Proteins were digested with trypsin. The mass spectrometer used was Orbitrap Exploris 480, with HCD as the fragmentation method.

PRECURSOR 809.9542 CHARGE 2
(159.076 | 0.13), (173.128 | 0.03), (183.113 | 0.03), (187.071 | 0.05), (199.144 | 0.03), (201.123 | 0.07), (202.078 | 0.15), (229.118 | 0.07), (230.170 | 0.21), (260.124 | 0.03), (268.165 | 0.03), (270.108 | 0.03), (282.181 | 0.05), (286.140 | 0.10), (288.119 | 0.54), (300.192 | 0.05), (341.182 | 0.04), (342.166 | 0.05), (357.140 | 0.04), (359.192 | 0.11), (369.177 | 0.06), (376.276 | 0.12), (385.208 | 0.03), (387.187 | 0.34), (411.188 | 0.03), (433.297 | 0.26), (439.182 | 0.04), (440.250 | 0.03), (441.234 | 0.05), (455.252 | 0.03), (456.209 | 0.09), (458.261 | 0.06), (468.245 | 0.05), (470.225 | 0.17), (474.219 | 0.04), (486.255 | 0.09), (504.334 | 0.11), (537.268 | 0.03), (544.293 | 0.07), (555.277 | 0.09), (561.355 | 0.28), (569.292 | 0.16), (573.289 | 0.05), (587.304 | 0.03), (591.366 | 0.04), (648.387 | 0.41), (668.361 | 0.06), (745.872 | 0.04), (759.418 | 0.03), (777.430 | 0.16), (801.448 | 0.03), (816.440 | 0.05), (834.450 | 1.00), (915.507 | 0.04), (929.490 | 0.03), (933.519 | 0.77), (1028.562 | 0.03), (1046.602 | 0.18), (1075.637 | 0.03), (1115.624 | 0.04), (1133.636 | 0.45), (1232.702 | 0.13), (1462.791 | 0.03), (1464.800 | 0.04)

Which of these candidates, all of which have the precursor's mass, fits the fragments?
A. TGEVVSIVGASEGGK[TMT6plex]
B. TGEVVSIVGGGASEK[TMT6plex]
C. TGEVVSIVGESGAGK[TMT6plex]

Best fit: C

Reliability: high
What each peak is: 376.276 (y1), 433.297 (y2), 504.334 (y3), 561.355 (y4), 648.387 (y5), 777.430 (y6), 834.450 (y7), 933.519 (y8), 1046.602 (y9), 1133.636 (y10), 1232.702 (y11), 759.418 (y14++), 159.076 (b2), 288.119 (b3), 387.187 (b4), 486.255 (b5), 573.289 (b6), 816.440 (y7-H2O), 915.507 (y8-H2O), 458.261 (y8-H2O++), 1115.624 (y10-H2O), 270.108 (b3-H2O), 369.177 (b4-H2O), 468.245 (b5-H2O), 555.277 (b6-H2O), 668.361 (b7-H2O), 260.124 (a3), 359.192 (a4), 173.128 (internal SI-CO), 183.113 (internal SI-H2O), 187.071 (internal GE), 199.144 (internal VV), 201.123 (internal SI), 229.118 (internal EV), 282.181 (internal VSI-H2O), 286.140 (internal GEV), 300.192 (internal VSI), 385.208 (internal GEVV), 230.170 (whole tag)